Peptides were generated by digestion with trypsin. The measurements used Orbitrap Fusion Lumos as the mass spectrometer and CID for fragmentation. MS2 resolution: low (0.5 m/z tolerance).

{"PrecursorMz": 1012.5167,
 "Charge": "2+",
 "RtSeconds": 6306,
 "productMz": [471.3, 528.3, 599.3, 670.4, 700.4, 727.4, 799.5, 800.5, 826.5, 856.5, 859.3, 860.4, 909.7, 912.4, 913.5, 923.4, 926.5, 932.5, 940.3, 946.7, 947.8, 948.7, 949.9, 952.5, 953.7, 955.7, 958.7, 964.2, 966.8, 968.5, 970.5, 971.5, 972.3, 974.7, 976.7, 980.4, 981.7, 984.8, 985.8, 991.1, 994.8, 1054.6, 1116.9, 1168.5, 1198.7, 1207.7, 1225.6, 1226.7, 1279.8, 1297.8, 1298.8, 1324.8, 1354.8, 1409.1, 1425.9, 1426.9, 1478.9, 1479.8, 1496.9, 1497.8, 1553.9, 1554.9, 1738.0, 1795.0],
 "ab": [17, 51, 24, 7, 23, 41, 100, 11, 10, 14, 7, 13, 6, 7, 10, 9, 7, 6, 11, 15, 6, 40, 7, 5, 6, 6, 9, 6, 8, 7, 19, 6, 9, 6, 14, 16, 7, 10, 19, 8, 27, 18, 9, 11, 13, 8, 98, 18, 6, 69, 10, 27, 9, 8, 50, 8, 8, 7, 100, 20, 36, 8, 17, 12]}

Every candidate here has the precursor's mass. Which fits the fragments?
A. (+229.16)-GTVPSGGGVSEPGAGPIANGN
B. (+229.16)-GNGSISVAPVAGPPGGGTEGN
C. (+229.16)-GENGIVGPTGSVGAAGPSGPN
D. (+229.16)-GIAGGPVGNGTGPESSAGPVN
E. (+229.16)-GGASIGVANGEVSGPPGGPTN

C
Match counts for b and y ions: 1 for A, 4 for B, 24 for C, 6 for D and 1 for E.

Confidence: 0.99
Matched peaks: y5+ (471.3), y6+ (528.3), y7+ (599.3), y8+ (670.4), y9+ (727.4), y10+ (826.5), y11+ (913.5), y12+ (970.5), y14+ (1168.5), y15+ (1225.6), y16+ (1324.8), b5+ (700.4), b6+ (799.5), b7+ (856.5), b8+ (953.7), b9+ (1054.6), b11+ (1198.7), b12+ (1297.8), b13+ (1354.8), b14+ (1425.9), b15+ (1496.9), b16+ (1553.9), b19+ (1795.0), y12-H2O+ (952.5), y15-H2O+ (1207.7), b12-H2O+ (1279.8), b15-H2O+ (1478.9), b18+ or y20+ (1738.0), b6+ M+1 (800.5), y12+ M+1 (971.5), y15+ M+1 (1226.7), b12+ M+1 (1298.8), b14+ M+1 (1426.9), b15+ M+1 (1497.8), b16+ M+1 (1554.9)